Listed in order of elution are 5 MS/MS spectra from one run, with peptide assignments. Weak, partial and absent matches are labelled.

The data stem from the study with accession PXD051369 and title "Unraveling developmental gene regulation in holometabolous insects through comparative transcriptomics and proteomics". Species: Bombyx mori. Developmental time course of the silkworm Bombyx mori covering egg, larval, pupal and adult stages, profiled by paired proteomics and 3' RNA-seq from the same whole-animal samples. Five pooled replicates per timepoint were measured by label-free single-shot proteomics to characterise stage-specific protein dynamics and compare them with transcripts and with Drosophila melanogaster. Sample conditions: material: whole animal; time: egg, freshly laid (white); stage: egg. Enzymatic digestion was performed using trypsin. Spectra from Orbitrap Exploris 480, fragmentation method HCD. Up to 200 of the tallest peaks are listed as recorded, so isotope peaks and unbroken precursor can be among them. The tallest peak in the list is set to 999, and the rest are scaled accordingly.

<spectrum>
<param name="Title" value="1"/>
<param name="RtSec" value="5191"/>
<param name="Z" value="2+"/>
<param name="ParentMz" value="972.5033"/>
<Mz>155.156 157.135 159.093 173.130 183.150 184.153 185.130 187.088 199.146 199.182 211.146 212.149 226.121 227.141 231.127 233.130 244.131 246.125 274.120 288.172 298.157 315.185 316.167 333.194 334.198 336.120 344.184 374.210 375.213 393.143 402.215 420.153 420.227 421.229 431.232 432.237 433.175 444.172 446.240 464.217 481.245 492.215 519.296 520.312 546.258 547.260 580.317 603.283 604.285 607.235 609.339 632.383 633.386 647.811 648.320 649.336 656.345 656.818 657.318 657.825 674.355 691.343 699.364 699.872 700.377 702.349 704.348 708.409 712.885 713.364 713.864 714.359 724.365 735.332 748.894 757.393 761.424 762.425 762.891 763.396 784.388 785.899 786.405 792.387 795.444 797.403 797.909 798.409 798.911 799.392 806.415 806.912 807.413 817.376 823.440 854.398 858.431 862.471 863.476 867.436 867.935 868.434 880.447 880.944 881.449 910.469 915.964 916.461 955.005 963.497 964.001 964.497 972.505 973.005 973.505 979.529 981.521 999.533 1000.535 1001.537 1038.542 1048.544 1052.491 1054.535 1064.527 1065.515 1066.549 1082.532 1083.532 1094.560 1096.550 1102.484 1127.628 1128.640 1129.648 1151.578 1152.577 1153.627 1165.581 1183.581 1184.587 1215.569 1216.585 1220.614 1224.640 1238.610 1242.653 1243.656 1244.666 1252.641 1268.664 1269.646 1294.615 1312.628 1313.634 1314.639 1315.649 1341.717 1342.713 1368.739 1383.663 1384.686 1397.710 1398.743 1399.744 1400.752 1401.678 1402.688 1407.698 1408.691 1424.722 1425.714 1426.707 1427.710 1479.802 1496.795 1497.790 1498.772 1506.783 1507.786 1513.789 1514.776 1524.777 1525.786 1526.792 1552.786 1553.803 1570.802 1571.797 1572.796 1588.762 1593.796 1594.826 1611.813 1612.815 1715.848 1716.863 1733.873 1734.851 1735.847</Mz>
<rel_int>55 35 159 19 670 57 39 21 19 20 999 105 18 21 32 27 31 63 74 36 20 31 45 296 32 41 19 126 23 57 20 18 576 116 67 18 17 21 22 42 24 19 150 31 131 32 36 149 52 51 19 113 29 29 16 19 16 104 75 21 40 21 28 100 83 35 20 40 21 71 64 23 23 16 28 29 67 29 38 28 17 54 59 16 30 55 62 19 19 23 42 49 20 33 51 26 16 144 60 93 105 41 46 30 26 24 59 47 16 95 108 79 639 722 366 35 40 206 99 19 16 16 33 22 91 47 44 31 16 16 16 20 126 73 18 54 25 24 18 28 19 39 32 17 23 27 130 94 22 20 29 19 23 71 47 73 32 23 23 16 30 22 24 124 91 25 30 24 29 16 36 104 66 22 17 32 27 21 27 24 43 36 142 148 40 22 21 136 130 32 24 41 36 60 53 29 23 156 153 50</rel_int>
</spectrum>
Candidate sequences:
  (+26.02)-IAYGDGVDKHTELVSWK 45%
Observed mass: 1942.992 Da
Fragment matches: 159.093: imm W, 183.150: a2, 184.153: a2 iso1, 211.146: b2, 212.149: b2 iso1, 244.131: internal DK, 246.125: internal SW-CO, 274.120: internal SW, 315.185: y2-H2O, 316.167: y2-NH3, 333.194: y2, 334.198: y2 iso1, 336.120: internal YGD, 344.184: internal TEL, 374.210: b3, 375.213: b3 iso1, 393.143: internal YGDG, 402.215: y3-H2O, 420.227: y3, 421.229: y3 iso1, 431.232: b4, 432.237: b4 iso1, 481.245: internal HTEL, 519.296: y4, 546.258: b5, 547.260: b5 iso1, 603.283: b6, 604.285: b6 iso1, 632.383: y5, 633.386: y5 iso1, 647.811: b12-H2O(2+), 656.818: b12(2+), 657.318: b12(2+) iso1, 657.825: b12(2+) iso2, 674.355: a7, 699.872: y12(2+), 700.377: y12(2+) iso1, 702.349: b7, 704.348: b13-H2O(2+), 713.364: b13(2+), 713.864: b13(2+) iso1, 757.393: y13(2+), 761.424: y6, 762.425: y6 iso1, 762.891: b14(2+), 763.396: b14(2+) iso1, 785.899: y14(2+), 786.405: y14(2+) iso1, 797.403: b15-H2O(2+), 797.909: b15-H2O(2+) iso1, 798.409: b15-H2O(2+) iso2, 798.911: b15-H2O(2+) iso3, 806.415: b15(2+), 806.912: b15(2+) iso1, 807.413: b15(2+) iso2, 817.376: b8, 858.431: y15-H2O(2+), 862.471: y7, 863.476: y7 iso1, 867.436: y15(2+), 867.935: y15(2+) iso1, 868.434: y15(2+) iso2, 963.497: p-H2O(2+), 964.001: p-H2O(2+) iso1, 964.497: p-H2O(2+) iso2, 972.505: p(2+), 973.005: p(2+) iso1, 973.505: p(2+) iso2, 981.521: y8-H2O, 999.533: y8, 1000.535: y8 iso1, 1001.537: y8 iso2, 1054.535: a10, 1064.527: b10-H2O, 1065.515: b10-NH3, 1082.532: b10, 1083.532: b10 iso1, 1127.628: y9, 1128.640: y9 iso1, 1129.648: y9 iso2, 1165.581: b11-H2O, 1183.581: b11, 1184.587: b11 iso1, 1224.640: y10-H2O, 1242.653: y10, 1243.656: y10 iso1, 1244.666: y10 iso2, 1294.615: b12-H2O, 1312.628: b12, 1313.634: b12 iso1, 1314.639: b12 iso2, 1315.649: b12 iso3, 1341.717: y11, 1342.713: y11 iso1, 1397.710: a13, 1398.743: y12, 1399.744: y12 iso1, 1400.752: y12 iso2, 1407.698: b13-H2O, 1408.691: b13-H2O iso1, 1425.714: b13, 1426.707: b13 iso1, 1427.710: b13 iso2, 1506.783: b14-H2O, 1507.786: b14-H2O iso1, 1513.789: y13, 1524.777: b14, 1525.786: b14 iso1, 1526.792: b14 iso2, 1552.786: y14-H2O, 1570.802: y14, 1571.797: y14 iso1, 1572.796: y14 iso2, 1593.796: b15-H2O, 1611.813: b15, 1612.815: b15 iso1, 1715.848: y15-H2O, 1716.863: y15-H2O iso1, 1733.873: y15

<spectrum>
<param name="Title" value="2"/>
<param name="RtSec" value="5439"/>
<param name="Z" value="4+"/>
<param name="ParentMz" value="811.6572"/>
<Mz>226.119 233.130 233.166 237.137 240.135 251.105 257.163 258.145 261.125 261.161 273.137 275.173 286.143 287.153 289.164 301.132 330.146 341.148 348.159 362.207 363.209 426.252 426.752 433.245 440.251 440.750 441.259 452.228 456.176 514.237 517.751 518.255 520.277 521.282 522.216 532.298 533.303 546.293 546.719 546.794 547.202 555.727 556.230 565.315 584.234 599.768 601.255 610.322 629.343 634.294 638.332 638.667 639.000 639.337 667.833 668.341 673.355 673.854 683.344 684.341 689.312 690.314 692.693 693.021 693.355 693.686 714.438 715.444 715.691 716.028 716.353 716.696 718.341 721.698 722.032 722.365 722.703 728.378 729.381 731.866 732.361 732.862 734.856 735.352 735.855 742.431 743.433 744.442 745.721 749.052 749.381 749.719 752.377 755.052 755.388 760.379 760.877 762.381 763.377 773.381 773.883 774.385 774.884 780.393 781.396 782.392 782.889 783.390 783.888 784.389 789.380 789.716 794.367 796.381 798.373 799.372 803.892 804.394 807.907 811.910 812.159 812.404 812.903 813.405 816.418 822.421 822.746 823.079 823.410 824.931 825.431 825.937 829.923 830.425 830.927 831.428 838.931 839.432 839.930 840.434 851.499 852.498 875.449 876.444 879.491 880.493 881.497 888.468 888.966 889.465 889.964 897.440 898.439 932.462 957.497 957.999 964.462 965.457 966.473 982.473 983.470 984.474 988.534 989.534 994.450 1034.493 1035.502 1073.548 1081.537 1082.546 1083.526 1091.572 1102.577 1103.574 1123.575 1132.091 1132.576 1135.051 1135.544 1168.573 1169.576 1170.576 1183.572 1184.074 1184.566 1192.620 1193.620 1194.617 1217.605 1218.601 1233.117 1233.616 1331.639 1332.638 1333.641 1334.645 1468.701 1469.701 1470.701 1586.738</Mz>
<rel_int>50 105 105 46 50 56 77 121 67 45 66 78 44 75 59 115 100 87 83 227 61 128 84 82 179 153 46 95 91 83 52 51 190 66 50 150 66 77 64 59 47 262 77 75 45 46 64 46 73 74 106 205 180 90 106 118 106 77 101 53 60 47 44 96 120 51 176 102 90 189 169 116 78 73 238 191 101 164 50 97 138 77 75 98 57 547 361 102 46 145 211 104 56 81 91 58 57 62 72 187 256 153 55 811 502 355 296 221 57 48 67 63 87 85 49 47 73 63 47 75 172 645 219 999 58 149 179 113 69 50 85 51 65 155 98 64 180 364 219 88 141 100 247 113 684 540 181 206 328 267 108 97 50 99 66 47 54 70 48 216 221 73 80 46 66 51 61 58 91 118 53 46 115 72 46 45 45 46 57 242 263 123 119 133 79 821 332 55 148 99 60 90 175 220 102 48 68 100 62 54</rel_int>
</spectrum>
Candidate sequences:
  FRVEPLHPDQDQTLVHYSVW(+15.99)PYSASQK 75%
Observed mass: 3242.600 Da
Fragment matches: 257.163: y2-H2O, 258.145: y2-NH3, 275.173: y2, 287.153: b2-NH3, 330.146: internal PYS-H2O, 341.148: internal PDQ, 348.159: internal PYS, 362.207: y3, 363.209: y3 iso1, 433.245: y4, 440.251: b7(2+), 440.750: b7(2+) iso1, 456.176: internal PDQD, 520.277: y5, 521.282: y5 iso1, 532.298: b4, 533.303: b4 iso1, 546.293: b9(2+), 546.794: b9(2+) iso1, 584.234: internal PDQDQ, 610.322: b10(2+), 629.343: b5, 638.332: b16(3+), 638.667: b16(3+) iso1, 639.000: b16(3+) iso2, 639.337: b16(3+) iso3, 667.833: b11(2+), 668.341: b11(2+) iso1, 683.344: y6, 692.693: b17(3+), 693.021: b17(3+) iso1, 693.355: b17(3+) iso2, 693.686: b17(3+) iso3, 714.438: a6, 715.444: a6 iso1, 721.698: b18(3+), 731.866: b12(2+), 732.361: b12(2+) iso1, 732.862: b12(2+) iso2, 734.856: y12(2+), 735.352: y12(2+) iso1, 735.855: y12(2+) iso2, 742.431: b6, 743.433: b6 iso1, 744.442: b6 iso2, 762.381: y7-H2O, 763.377: y7-NH3, 773.381: b13-H2O(2+), 773.883: b13-NH3(2+), 774.385: b13-NH3(2+) iso1, 774.884: b13-NH3(2+) iso2, 780.393: y7, 781.396: y7 iso1, 782.392: y7 iso2, 783.390: y7 iso3, 829.923: b14-H2O(2+), 830.425: b14-NH3(2+), 830.927: b14-NH3(2+) iso1, 831.428: b14-NH3(2+) iso2, 838.931: b14(2+), 851.499: a7, 852.498: a7 iso1, 879.491: b7, 880.493: b7 iso1, 881.497: b7 iso2, 888.468: b15(2+), 888.966: b15(2+) iso1, 889.465: b15(2+) iso2, 889.964: b15(2+) iso3, 964.462: y8-H2O, 982.473: y8, 983.470: y8 iso1, 984.474: y8 iso2, 1081.537: y9, 1082.546: y9 iso1, 1091.572: b9, 1168.573: y10, 1169.576: y10 iso1, 1170.576: y10 iso2, 1331.639: y11, 1332.638: y11 iso1, 1333.641: y11 iso2, 1334.645: y11 iso3, 1468.701: y12, 1469.701: y12 iso1, 1470.701: y12 iso2

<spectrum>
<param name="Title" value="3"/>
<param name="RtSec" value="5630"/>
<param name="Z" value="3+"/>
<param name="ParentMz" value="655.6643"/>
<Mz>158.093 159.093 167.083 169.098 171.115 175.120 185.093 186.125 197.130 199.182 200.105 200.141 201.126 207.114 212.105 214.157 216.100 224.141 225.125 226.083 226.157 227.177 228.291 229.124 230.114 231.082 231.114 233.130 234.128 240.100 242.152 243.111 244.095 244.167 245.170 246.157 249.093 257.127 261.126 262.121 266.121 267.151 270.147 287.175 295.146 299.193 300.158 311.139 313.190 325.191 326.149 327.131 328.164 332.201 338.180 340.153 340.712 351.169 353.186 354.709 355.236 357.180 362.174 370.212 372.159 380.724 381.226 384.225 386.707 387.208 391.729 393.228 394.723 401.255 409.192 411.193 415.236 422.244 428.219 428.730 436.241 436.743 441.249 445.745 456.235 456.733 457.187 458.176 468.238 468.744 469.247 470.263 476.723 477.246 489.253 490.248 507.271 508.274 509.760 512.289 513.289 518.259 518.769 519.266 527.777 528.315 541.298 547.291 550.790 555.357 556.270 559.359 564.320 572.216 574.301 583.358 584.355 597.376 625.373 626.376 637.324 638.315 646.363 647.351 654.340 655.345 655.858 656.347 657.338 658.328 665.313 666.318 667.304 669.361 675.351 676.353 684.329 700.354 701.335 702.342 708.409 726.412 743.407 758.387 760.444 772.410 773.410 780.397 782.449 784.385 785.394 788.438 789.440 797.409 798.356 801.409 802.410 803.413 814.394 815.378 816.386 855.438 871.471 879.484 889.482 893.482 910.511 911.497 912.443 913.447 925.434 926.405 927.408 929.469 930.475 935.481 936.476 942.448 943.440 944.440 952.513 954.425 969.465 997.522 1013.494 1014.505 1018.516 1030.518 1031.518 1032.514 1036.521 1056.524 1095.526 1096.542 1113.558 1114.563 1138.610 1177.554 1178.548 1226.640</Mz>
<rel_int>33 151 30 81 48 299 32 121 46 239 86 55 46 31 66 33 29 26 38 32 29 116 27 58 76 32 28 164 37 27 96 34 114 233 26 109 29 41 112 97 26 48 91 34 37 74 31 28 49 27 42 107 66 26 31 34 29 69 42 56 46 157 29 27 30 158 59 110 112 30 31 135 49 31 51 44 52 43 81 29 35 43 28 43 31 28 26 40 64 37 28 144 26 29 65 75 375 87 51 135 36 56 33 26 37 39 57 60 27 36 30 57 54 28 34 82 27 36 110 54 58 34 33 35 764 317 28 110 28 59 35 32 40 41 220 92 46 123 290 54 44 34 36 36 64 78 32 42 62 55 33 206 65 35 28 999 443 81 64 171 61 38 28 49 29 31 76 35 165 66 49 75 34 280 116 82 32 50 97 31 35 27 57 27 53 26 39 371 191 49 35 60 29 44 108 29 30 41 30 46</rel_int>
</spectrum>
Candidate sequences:
  YPTK(+57.02)QIM(+15.99)TQFFNFAR 65%
  (+57.02)-YPTKQIM(+15.99)TQFFNFAR 5%
Observed mass: 1963.971 Da
Fragment matches (top candidate): 158.093: y1-NH3, 175.120: y1, 212.105: internal TQ-H2O, 214.157: internal QI-CO, 230.114: internal TQ, 231.082: internal M(+15.99)T-H2O, 233.130: a2, 242.152: internal QI, 246.157: y2, 249.093: internal M(+15.99)T, 261.126: b2, 262.121: internal FN, 267.151: internal FF-CO, 287.175: internal TK(+57.02), 295.146: internal FF, 338.180: b5(2+), 362.174: b3, 384.225: internal PTK(+57.02), 393.228: y3, 394.723: b6(2+), 409.192: internal FFN, 415.236: internal TK(+57.02)Q, 468.238: b7(2+), 468.744: b7(2+) iso1, 469.247: b7(2+) iso2, 490.248: y4-NH3, 507.271: y4, 508.274: y4 iso1, 509.760: b8-H2O(2+), 512.289: internal PTK(+57.02)Q, 513.289: internal PTK(+57.02)Q iso1, 518.769: b8(2+), 519.266: b8(2+) iso1, 528.315: internal TK(+57.02)QI, 547.291: b4, 625.373: internal PTK(+57.02)QI, 626.376: internal PTK(+57.02)QI iso1, 647.351: a5, 657.338: b5-H2O, 658.328: b5-NH3, 675.351: b5, 676.353: b5 iso1, 701.335: y11-NH3(2+), 760.444: a6, 772.410: internal PTK(+57.02)QIM(+15.99), 773.410: internal PTK(+57.02)QIM(+15.99) iso1, 784.385: y6-NH3, 785.394: y6-NH3 iso1, 788.438: b6, 789.440: b6 iso1, 801.409: y6, 802.410: y6 iso1, 803.413: y6 iso2, 871.471: b7-CH4SO, 912.443: y7-NH3, 913.447: y7-NH3 iso1, 929.469: y7, 930.475: y7 iso1, 1013.494: y8-NH3, 1014.505: y8-NH3 iso1, 1018.516: b8-H2O, 1030.518: y8, 1031.518: y8 iso1, 1032.514: y8 iso2, 1036.521: b8, 1113.558: y9-CH4SO, 1114.563: y9-CH4SO iso1, 1177.554: y9, 1178.548: y9 iso1, 1226.640: y10-CH4SO

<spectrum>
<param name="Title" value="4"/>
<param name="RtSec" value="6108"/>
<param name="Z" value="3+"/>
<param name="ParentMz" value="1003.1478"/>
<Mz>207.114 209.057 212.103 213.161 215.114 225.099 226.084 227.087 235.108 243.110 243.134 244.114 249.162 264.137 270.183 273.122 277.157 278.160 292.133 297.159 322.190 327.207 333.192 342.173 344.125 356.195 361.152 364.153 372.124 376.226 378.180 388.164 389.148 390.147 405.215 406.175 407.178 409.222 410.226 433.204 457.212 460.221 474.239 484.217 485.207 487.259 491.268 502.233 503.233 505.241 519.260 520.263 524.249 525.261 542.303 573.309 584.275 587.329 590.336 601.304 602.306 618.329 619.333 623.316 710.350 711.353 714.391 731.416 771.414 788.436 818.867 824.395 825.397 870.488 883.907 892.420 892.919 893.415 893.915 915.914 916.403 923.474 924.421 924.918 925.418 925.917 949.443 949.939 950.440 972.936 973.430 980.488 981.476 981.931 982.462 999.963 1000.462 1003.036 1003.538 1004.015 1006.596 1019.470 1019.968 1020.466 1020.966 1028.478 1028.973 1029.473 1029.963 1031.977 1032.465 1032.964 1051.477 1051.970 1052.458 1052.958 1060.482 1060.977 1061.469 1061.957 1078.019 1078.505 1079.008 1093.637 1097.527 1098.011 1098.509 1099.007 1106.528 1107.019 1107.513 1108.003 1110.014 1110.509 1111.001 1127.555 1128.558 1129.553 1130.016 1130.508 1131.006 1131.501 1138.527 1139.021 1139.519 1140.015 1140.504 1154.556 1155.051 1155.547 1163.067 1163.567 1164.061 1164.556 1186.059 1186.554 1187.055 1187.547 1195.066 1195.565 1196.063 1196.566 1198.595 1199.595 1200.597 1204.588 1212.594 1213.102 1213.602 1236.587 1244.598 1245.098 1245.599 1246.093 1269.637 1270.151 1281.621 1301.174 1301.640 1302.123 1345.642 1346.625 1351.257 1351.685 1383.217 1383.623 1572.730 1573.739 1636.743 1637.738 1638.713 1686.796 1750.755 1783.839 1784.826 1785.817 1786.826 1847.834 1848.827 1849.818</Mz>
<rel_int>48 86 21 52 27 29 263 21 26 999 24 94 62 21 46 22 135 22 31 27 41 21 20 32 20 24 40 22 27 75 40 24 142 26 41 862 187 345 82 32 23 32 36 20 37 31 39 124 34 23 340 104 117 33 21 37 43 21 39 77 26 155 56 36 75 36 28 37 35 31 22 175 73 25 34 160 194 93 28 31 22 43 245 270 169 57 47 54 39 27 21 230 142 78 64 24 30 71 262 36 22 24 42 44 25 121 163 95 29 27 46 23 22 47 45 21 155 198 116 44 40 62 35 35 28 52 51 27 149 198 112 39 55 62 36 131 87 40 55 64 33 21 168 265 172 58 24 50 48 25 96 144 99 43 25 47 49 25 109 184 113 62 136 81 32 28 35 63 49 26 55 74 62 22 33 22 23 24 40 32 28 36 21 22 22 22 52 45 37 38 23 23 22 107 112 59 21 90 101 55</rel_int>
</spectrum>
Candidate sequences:
  NQYLVLGVGTN(-17.03)PNGDHM(+15.99)AFGVNSVDSFR 40%
  NQYLVLGVGTNPN(-17.03)GDHM(+15.99)AFGVNSVDSFR 30%
Observed mass: 3006.422 Da
Fragment matches (top candidate): 207.114: internal SF-CO, 212.103: internal PN, 213.161: internal LV, 215.114: a2, 225.099: b2-H2O, 226.084: b2-NH3, 227.087: b2-NH3 iso1, 235.108: internal SF, 243.110: b2, 244.114: b2 iso1, 249.162: internal YL-CO, 264.137: internal QY-CO, 270.183: internal VLG, 277.157: internal YL, 278.160: internal YL iso1, 292.133: internal QY, 322.190: y2, 327.207: internal LGVG, 376.226: internal YLV, 378.180: a3, 388.164: b3-H2O, 389.148: b3-NH3, 405.215: internal QYL, 406.175: b3, 407.178: b3 iso1, 409.222: y3, 410.226: y3 iso1, 491.268: a4, 502.233: b4-NH3, 503.233: b4-NH3 iso1, 519.260: b4, 520.263: b4 iso1, 524.249: y4, 590.336: a5, 601.304: b5-NH3, 602.306: b5-NH3 iso1, 618.329: b5, 619.333: b5 iso1, 623.316: y5, 710.350: y6, 711.353: y6 iso1, 714.391: b6-NH3, 731.416: b6, 771.414: b7-NH3, 788.436: b7, 818.867: y15-H2O(2+), 824.395: y7, 825.397: y7 iso1, 923.474: y8, 924.421: y17-H2O(2+), 924.918: y17-H2O(2+) iso1, 925.418: y17-H2O(2+) iso2, 925.917: y17-H2O(2+) iso3, 980.488: y9, 981.931: y18(2+), 1000.462: y19-CH4SO(2+), 1032.465: y19(2+), 1032.964: y19(2+) iso1, 1051.970: y20-H2O(2+), 1052.458: y20-NH3(2+), 1052.958: y20-NH3(2+) iso1, 1107.019: y22-CH4SO(2+), 1107.513: y22-CH4SO(2+) iso1, 1127.555: y10, 1128.558: y10 iso1, 1129.553: y10 iso2, 1130.016: y22-H2O(2+), 1130.508: y22-H2O(2+) iso1, 1131.006: y22-H2O(2+) iso2, 1131.501: y22-H2O(2+) iso3, 1139.021: y22(2+), 1139.519: y22(2+) iso1, 1140.015: y22(2+) iso2, 1186.554: y23-H2O(2+), 1187.055: y23-H2O(2+) iso1, 1187.547: y23-H2O(2+) iso2, 1195.565: y23(2+), 1196.063: y23(2+) iso1, 1196.566: y23(2+) iso2, 1198.595: y11, 1199.595: y11 iso1, 1200.597: y11 iso2, 1269.637: y25-CH4SO(2+), 1301.640: y25(2+), 1345.642: y12, 1636.743: y15-H2O, 1637.738: y15-H2O iso1, 1847.834: y17-H2O, 1848.827: y17-H2O iso1, 1849.818: y17-H2O iso2

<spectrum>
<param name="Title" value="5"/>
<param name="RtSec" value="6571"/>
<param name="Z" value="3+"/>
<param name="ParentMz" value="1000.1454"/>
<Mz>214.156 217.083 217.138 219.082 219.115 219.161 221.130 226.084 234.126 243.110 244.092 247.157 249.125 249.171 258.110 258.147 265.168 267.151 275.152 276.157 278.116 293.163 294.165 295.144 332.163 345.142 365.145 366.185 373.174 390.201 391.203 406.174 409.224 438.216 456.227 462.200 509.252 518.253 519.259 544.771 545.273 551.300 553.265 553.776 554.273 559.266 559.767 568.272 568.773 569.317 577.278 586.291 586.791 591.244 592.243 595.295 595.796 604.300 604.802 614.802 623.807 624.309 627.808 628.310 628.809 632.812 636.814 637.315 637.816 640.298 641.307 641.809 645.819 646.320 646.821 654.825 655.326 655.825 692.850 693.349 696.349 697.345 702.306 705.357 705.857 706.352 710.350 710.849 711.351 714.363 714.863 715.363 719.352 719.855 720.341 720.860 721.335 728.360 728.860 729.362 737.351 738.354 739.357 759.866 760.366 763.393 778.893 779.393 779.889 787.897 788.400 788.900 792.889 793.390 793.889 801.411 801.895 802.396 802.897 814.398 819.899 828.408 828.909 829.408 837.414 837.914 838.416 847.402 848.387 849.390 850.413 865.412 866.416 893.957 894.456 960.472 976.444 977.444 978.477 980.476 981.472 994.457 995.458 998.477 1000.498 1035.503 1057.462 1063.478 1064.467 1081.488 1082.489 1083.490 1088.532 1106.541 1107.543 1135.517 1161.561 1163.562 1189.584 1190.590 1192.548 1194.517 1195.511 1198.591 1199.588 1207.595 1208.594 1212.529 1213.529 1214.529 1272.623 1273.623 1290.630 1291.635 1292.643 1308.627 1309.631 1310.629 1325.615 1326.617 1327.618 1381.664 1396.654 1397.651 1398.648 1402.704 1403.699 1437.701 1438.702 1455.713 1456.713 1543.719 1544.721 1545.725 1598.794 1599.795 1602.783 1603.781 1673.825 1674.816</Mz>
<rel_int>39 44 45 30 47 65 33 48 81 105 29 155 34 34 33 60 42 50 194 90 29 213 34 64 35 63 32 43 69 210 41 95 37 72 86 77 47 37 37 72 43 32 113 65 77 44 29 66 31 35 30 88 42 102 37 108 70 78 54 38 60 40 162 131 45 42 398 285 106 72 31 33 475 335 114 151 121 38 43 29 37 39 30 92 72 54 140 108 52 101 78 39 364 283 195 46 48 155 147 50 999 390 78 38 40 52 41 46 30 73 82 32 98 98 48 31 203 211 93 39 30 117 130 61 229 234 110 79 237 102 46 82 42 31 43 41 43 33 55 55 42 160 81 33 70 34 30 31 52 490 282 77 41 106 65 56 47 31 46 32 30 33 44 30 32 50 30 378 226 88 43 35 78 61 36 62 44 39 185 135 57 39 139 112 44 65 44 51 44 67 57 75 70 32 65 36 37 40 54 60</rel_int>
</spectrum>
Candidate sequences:
  (+42.01)-LHYIGHSQGATTFFALMSEQPSYNEK 85%
Mods: acetylation on the N-terminus; Molecular formula: C135H196N34O42S; Precursor error: +5.9 ppm; Intensity explained: 71%; Bond coverage: 20 of 25; Observed mass: 2997.414 Da
Fragment matches: 217.083: internal SE, 219.082: internal MS, 219.115: internal FA, 221.130: internal TF-CO, 249.125: internal TF, 258.110: internal EQ, 258.147: y2-H2O, 265.168: a2, 267.151: internal FF-CO, 275.152: b2-H2O, 278.116: internal YN, 293.163: b2, 294.165: b2 iso1, 295.144: internal FF, 345.142: internal SEQ, 365.145: internal SYN, 366.185: internal FFA, 373.174: y3-NH3, 390.201: y3, 391.203: y3 iso1, 438.216: b3-H2O, 456.227: b3, 462.200: internal PSYN, 509.252: b9-H2O(2+), 518.253: b9(2+), 544.771: b10-H2O(2+), 545.273: b10-H2O(2+) iso1, 551.300: b4-H2O, 553.265: y4, 553.776: b10(2+), 554.273: b10(2+) iso1, 569.317: b4, 591.244: internal PSYNE, 592.243: internal PSYNE iso1, 595.295: b11-H2O(2+), 595.796: b11-H2O(2+) iso1, 604.300: b11(2+), 604.802: b11(2+) iso1, 640.298: y5, 641.307: y5 iso1, 645.819: b12-H2O(2+), 646.320: b12-H2O(2+) iso1, 646.821: b12-H2O(2+) iso2, 654.825: b12(2+), 655.326: b12(2+) iso1, 655.825: b12(2+) iso2, 719.352: b13-H2O(2+), 719.855: b13-H2O(2+) iso1, 728.360: b13(2+), 728.860: b13(2+) iso1, 729.362: b13(2+) iso2, 737.351: y6, 738.354: y6 iso1, 739.357: y6 iso2, 763.393: b6, 792.889: b14-H2O(2+), 793.390: b14-H2O(2+) iso1, 793.889: b14-H2O(2+) iso2, 801.895: b14(2+), 802.396: b14(2+) iso1, 802.897: b14(2+) iso2, 828.408: b15-H2O(2+), 828.909: b15-H2O(2+) iso1, 829.408: b15-H2O(2+) iso2, 837.414: b15(2+), 837.914: b15(2+) iso1, 838.416: b15(2+) iso2, 847.402: y7-H2O, 848.387: y7-NH3, 849.390: y7-NH3 iso1, 865.412: y7, 866.416: y7 iso1, 893.957: b16(2+), 894.456: b16(2+) iso1, 960.472: b8-H2O, 976.444: y8-H2O, 977.444: y8-H2O iso1, 978.477: b8, 994.457: y8, 995.458: y8 iso1, 1035.503: b9, 1063.478: y9-H2O, 1064.467: y9-NH3, 1081.488: y9, 1082.489: y9 iso1, 1083.490: y9 iso2, 1088.532: b10-H2O, 1106.541: b10, 1107.543: b10 iso1, 1189.584: b11-H2O, 1190.590: b11-H2O iso1, 1194.517: y10-H2O, 1195.511: y10-NH3, 1207.595: b11, 1208.594: b11 iso1, 1212.529: y10, 1213.529: y10 iso1, 1214.529: y10 iso2, 1290.630: b12-H2O, 1291.635: b12-H2O iso1, 1292.643: b12-H2O iso2, 1325.615: y11, 1326.617: y11 iso1, 1327.618: y11 iso2, 1396.654: y12, 1397.651: y12 iso1, 1398.648: y12 iso2, 1437.701: b13-H2O, 1438.702: b13-H2O iso1, 1455.713: b13, 1456.713: b13 iso1, 1543.719: y13, 1544.721: y13 iso1, 1545.725: y13 iso2, 1602.783: b14, 1603.781: b14 iso1, 1673.825: b15, 1674.816: b15 iso1